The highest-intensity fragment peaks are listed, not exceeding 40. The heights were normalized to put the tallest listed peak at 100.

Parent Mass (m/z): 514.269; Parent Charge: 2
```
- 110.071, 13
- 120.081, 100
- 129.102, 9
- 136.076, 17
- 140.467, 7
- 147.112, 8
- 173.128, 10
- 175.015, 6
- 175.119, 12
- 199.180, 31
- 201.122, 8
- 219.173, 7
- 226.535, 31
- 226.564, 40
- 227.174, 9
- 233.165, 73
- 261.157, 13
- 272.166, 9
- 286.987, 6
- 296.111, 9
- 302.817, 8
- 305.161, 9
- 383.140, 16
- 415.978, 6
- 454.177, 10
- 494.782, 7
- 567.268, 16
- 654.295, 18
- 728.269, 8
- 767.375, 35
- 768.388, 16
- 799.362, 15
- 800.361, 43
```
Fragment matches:
120.081,imm F
129.102,y1-H2O
147.112,y1
173.128,internal LS-CO
199.180,internal IL-CO
201.122,internal LS
227.174,internal IL
233.165,a2
261.157,b2
296.111,y2
383.140,y3
454.177,y4
567.268,y5
654.295,y6
767.375,y7
Shortlist:
- FILSLASC(+45.99)K	99%
Formula: C46H78N10O12S2; Explained intensity: 59%; Backbone bonds with an ion: 7 of 8; Stretches of unproven order: F1-I2

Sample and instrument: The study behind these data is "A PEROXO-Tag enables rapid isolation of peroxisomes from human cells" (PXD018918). The sample derives from Homo sapiens. Experimental condition: strain: HEK293T; material: whole-cell lysate; extract: none (whole-cell digest); pool: Control-PEROXO and HA-PEROXO cells combined, high pH fractionated. Enzyme: trypsin. The spectra were recorded on Q Exactive HF-X.